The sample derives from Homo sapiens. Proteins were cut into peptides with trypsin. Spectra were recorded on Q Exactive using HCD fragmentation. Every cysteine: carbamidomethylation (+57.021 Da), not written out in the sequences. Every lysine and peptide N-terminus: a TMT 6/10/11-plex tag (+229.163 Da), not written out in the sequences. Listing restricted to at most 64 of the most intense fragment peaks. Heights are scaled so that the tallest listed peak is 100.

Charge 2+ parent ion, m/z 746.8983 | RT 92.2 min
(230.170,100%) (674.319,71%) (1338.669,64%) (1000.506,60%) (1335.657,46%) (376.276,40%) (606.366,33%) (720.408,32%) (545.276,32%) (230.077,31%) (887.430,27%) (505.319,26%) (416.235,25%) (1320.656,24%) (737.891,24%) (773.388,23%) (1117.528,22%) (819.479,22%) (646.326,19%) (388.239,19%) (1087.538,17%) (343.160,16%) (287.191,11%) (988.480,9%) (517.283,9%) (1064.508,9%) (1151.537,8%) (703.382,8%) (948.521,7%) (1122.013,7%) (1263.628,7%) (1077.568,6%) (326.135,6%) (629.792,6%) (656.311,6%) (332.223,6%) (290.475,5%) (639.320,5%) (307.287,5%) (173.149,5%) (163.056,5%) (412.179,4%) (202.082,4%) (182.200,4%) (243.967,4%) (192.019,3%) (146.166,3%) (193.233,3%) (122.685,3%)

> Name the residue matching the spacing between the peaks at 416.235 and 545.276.
The spacing of 129.041 matches glutamate (E), whose residue mass is 129.043.

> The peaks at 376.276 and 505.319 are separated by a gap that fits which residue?
They sit 129.043 apart, and that matches glutamate (E) (residue mass 129.043).

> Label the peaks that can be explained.
376.276 [y1] | 505.319 [y2] | 606.366 [y3] | 720.408 [y4] | 819.479 [y5] | 948.521 [y6] | 1077.568 [y7] | 287.191 [b1] | 416.235 [b2] | 545.276 [b3] | 674.319 [b4] | 773.388 [b5] | 887.430 [b6] | 988.480 [b7] | 1117.528 [b8] | 703.382 [y4-NH3] | 656.311 [b4-H2O] | 388.239 [a2] | 517.283 [a3] | 646.326 [a4] | 737.891 [precursor-H2O²⁺] | 343.160 [int EVN] | 230.170 [cleaved tag]

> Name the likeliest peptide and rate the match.
  GEEEVNTEK (prob. 0.99)

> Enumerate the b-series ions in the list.
b1, b2, b3, b4, b5, b6, b7 and b8.

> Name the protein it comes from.
Putative PIP5K1A and PSMD4-like protein (PIPSL, A2A3N6), residues 629 to 637 (not unique: other genes encoding it, 1).

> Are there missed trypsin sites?
Missed sites: 0.

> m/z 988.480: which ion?
The ion at m/z 988.480 is b7, corresponding to the first 7 residues (GEEEVNT), charge 1+.